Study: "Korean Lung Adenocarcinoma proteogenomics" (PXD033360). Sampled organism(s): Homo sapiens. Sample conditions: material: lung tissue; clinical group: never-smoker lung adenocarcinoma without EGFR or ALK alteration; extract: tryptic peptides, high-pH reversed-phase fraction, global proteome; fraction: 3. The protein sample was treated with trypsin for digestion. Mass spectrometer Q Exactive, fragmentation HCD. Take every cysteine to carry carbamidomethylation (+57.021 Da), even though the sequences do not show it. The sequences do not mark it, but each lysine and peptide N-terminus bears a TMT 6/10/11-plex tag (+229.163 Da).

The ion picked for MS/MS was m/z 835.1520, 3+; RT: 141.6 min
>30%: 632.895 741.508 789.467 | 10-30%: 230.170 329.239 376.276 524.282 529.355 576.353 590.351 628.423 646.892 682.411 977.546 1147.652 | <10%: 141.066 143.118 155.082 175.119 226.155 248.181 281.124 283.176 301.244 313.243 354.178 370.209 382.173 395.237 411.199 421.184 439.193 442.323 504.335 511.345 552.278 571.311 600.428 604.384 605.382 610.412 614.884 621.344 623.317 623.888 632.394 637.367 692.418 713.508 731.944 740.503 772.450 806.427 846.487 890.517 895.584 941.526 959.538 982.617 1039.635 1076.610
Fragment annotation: 376.276 y1 +K; 504.335 y2 +Q; 605.382 y3 +T; 692.418 y4 +S; 789.467 y5 +P; 395.237 y5 2+; 890.517 y6 +T; 977.546 y7 +S; 1076.610 y8 +V; 1147.652 y9 +A; 329.239 b1 +V; 442.323 b2 +L; 529.355 b3 +S; 628.423 b4 +V; 741.508 b5 +L; 895.584 b7 +PG; 982.617 b8 +S; 1039.635 b9 +G; 959.538 y7-H2O; 511.345 b3-H2O; 610.412 b4-H2O; 301.244 a1; 600.428 a4; 713.508 a5; 155.082 int(PG); 230.170 cleaved tag
Interpretation: VLSVLPGSGM[+15.9949]GIAVSTPSTQK
Confidence in the match: fairly high
Chemical formula: C104[13C]8H193N25[15N]2O34S; Calculated mass: 2502.4133 Da; Precursor mass error: +8.3 ppm; Share of listed intensity explained: 56%; Backbone bonds with an ion: 17 of 20; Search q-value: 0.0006; Protein's organism: Homo sapiens; Neutral mass: 2502.434 Da; Order not shown by the fragments: P6-G7, M10-I12